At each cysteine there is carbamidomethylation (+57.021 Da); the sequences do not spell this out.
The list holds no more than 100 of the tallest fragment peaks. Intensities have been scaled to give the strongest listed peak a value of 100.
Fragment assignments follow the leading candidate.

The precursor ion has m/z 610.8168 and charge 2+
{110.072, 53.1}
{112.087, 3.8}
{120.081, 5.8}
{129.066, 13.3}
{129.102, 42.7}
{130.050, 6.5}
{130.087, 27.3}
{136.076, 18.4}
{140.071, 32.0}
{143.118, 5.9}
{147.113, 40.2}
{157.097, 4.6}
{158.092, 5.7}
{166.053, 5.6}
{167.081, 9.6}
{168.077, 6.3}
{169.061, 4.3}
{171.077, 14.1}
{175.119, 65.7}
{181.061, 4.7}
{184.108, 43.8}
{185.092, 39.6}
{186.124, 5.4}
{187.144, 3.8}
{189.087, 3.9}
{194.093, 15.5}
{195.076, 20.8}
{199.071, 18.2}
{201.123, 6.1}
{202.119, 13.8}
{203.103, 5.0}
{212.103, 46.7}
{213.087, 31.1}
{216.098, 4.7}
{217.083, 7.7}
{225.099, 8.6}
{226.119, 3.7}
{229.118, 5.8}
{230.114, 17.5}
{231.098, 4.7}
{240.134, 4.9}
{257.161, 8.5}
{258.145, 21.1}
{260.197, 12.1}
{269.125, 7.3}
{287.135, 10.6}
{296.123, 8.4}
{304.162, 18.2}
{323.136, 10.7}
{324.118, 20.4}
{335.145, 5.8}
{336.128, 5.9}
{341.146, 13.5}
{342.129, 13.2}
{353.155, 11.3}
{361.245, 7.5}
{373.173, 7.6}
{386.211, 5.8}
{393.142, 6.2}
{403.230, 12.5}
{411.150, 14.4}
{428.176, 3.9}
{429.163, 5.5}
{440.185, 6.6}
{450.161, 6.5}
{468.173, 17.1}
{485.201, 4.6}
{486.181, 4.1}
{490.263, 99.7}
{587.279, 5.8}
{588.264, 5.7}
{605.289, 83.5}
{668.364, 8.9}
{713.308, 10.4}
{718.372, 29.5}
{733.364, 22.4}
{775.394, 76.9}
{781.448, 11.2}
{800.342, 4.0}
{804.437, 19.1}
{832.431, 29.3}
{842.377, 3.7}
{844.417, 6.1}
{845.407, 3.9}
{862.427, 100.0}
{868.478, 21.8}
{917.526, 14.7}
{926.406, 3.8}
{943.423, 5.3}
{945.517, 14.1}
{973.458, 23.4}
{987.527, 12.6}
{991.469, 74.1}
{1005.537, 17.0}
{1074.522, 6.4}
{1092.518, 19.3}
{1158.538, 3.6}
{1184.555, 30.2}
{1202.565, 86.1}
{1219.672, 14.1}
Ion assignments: 147.113 = y1 +K | 260.197 = y2 +L | 361.245 = y3 +T | 668.364 = y6 +GSY | 781.448 = y7 +L | 868.478 = y8 +S | 1005.537 = y9 +H | 216.098 = b2 +TN | 353.155 = b3 +H | 440.185 = b4 +S | 1074.522 = b10 | 129.102 = y1-H2O | 130.087 = y1-NH3 | 987.527 = y9-H2O | 199.071 = b2-NH3 | 335.145 = b3-H2O | 336.128 = b3-NH3 | 842.377 = b8-H2O | 943.423 = b9-H2O | 110.072 = imm H | 136.076 = imm Y
Ranked matches:
* TNHSLGSYTLK	near certain
Calculated monoisotopic mass: 1219.6197 Da | Error: -0.5 ppm | Matched intensity: 19% | Cleavages seen: 7 of 10 | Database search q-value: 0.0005 | Observed mass: 1219.619 Da | Stretches of unproven order: T1-N2, G6-Y8

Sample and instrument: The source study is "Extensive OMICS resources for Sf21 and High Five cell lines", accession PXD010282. Organisms in this study: Spodoptera frugiperda and Trichoplusia ni. Sample conditions: strain: Sf21; material: cells; extract: tryptic peptides, high pH reversed-phase prefractionated; method: MaxQuant Andromeda peak list, HCD FTMS. Enzyme used for proteolysis: trypsin. These are deconvoluted peaks, so an ion of higher charge, the precursor included, can appear at its 1+ m/z.